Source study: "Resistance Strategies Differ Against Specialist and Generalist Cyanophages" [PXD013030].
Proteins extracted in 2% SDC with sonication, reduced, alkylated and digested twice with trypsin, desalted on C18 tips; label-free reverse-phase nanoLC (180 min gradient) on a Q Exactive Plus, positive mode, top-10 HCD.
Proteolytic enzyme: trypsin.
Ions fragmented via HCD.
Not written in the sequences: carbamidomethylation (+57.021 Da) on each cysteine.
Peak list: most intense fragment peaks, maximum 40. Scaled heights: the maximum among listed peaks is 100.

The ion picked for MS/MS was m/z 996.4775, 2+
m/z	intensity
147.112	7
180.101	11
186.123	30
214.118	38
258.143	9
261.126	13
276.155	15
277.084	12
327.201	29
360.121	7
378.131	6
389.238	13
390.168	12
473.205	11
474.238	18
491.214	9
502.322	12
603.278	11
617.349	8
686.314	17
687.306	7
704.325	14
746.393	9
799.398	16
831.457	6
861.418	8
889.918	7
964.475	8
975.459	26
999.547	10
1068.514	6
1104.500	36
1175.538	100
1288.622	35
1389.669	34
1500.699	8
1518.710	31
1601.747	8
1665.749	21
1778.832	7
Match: NVLM(ox)ETIAENDEDLIEK (0.99)
Calculated monoisotopic mass: 1990.9405 Da | Precursor mass error: -0.0 ppm | Backbone bonds with an ion: 15 of 16 | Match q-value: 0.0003 | Residues the ladder does not order: N1-V2
Peak annotations:
y1 +K	147.11
y2 +E	276.16
y3 +I	389.24
y4 +L	502.32
y5 +D	617.35
y6 +E	746.39
y7 +D	861.42
y8 +N	975.46
y9 +E	1104.50
y10 +A	1175.54
y11 +I	1288.62
y12 +T	1389.67
y13 +E	1518.71
y14 +M(ox)	1665.75
y15 +L	1778.83
y15 2+	889.92
b2 +NV	214.12
b3 +L	327.20
b4 +M(ox)	474.24
b5 +E	603.28
b6 +T	704.33
y2-H2O	258.14
y13-H2O	1500.70
y14-CH4SO	1601.75
b6-H2O	686.31
b6-NH3	687.31
b7-H2O	799.40
a2	186.12
precursor-CH4SO 2+	964.48
int(LM(ox))	261.13
int(M(ox)E)	277.08
int(M(ox)ET-H2O)	360.12
int(M(ox)ET)	378.13
int(LM(ox)E)	390.17
int(LM(ox)ET)	491.21